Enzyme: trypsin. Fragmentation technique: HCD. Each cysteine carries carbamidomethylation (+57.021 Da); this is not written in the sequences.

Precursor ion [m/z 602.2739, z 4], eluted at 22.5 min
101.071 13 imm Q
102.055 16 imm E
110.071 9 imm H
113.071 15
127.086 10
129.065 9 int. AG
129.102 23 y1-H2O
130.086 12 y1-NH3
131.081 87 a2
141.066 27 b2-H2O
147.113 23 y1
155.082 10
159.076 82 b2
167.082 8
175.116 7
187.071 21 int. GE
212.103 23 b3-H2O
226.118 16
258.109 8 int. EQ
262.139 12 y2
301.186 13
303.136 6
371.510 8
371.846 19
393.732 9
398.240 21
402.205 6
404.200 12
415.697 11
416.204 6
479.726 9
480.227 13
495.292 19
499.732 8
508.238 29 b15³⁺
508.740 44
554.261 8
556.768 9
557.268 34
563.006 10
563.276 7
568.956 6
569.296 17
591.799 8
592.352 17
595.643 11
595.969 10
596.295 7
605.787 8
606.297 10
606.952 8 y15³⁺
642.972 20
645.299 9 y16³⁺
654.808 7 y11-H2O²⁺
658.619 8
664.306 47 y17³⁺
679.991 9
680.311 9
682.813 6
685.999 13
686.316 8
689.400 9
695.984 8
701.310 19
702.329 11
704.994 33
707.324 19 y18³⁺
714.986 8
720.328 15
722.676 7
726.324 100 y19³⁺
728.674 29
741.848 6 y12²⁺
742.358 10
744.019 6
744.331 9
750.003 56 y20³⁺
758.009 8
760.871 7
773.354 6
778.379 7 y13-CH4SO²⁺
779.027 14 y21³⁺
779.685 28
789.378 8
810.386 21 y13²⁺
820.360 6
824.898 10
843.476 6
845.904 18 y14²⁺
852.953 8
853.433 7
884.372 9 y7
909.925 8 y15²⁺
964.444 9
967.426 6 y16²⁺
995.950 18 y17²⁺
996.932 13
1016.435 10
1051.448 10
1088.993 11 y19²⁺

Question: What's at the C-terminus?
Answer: K (lysine).

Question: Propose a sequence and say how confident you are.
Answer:
1) ASAGEGDQAHREQGKEQAM(+15.99)FDK	confident

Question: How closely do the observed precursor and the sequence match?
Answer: Error in ppm: 0.0 (calculated m/z 602.2739).

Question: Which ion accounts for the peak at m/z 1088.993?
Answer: m/z 1088.993 corresponds to y19²⁺, i.e. the last 19 residues (GEGDQAHREQGKEQAMFDK), charge 2+.

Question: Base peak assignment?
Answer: The peak at m/z 726.324 is assigned to y19³⁺, which represents the last 19 residues (GEGDQAHREQGKEQAMFDK), charge 3+.